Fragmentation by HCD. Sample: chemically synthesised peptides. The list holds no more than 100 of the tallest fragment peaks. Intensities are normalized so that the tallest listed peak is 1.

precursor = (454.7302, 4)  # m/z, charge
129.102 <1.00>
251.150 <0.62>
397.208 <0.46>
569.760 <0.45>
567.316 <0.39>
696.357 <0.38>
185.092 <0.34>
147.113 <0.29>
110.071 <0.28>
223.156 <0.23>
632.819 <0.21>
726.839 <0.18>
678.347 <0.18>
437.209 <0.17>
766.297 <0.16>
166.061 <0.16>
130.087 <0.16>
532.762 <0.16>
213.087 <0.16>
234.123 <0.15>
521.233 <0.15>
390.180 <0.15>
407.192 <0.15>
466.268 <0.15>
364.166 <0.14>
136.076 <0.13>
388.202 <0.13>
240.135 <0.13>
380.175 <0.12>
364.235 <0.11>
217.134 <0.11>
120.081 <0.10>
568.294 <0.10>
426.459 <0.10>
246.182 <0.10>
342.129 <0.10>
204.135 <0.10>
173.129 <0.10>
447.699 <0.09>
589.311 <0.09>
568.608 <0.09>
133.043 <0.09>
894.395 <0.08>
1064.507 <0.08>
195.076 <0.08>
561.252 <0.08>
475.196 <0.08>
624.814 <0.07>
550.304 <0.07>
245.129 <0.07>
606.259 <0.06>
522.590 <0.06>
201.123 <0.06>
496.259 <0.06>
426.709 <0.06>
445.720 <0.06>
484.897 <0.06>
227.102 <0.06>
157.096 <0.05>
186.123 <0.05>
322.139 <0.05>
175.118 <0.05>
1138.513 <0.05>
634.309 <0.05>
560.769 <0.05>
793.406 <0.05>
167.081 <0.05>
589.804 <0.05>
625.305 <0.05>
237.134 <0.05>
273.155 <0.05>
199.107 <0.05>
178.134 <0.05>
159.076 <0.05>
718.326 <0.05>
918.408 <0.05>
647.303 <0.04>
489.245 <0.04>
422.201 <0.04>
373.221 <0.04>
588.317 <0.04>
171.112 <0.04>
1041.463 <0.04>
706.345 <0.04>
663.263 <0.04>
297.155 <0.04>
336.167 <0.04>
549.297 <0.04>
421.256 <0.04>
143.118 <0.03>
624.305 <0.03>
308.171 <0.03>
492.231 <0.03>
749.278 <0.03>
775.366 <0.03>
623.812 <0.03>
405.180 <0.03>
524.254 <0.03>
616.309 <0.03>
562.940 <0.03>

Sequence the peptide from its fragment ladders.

A precursor at m/z 454.7302 with charge 4+ means a neutral mass of 1814.892 Da.

Reading the y ions from the C-terminus, with water plus a proton (19.018) as the start:
y1 147.113: +128.095 = K
y2 204.135: +57.022 = G
y3 364.166: +160.031 = C(+57.02)
y4 492.231: +128.065 = Q
y5 606.259: +114.028 = N
y6 766.297: +160.038 = C(+57.02)
y7 894.395: +128.098 = K
y8 1041.463: +147.068 = F
y9 1138.513: +97.050 = P
Last y ion to whole peptide (MH+): 677.39 = an unread stretch

For the b series, read from the N-terminus and start from a proton (1.007):
b2 251.150: +250.143 = a gap that may be H + L/I (this step gives no order)
b3 364.235: +113.085 = L/I
b4 421.256: +57.021 = G
b5 550.304: +129.048 = E

From b 550.304, y 1138.513 and the neutral mass: 128.09 = K

From these steps alone: <250.143>LGEKPFKC[Carbamidomethyl]NQC[Carbamidomethyl]GK. Each L may be isoleucine.

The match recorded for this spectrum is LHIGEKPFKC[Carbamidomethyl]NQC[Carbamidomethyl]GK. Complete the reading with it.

Gap 250.143 -> LH (250.143)
Peptide mass: 1814.892 Da (calculated).

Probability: 0.99
Interpreted peaks:
129.102	y1-18
251.150	b2
569.760	y9(2+)
147.113	y1
110.071	imm. H
223.156	a2
726.839	y12(2+)
766.297	y6
130.087	y1-17
521.233	y8(2+)
364.166	y3
380.175	y9(3+)
364.235	b3
120.081	imm. F
426.459	y14(4+)
204.135	y2
447.699	y7(2+)
133.043	imm. C(cam)
894.395	y7
561.252	y9-17(2+)
475.196	y4-17
550.304	b5
606.259	y5
522.590	y13(3+)
426.709	y14(4+) M+1
484.897	y12(3+)
186.123	y2-18
1138.513	y9
718.326	y12-17(2+)
373.221	internal KPF
1041.463	y8
421.256	b4
308.171	b8(3+)
492.231	y4
749.278	y6-17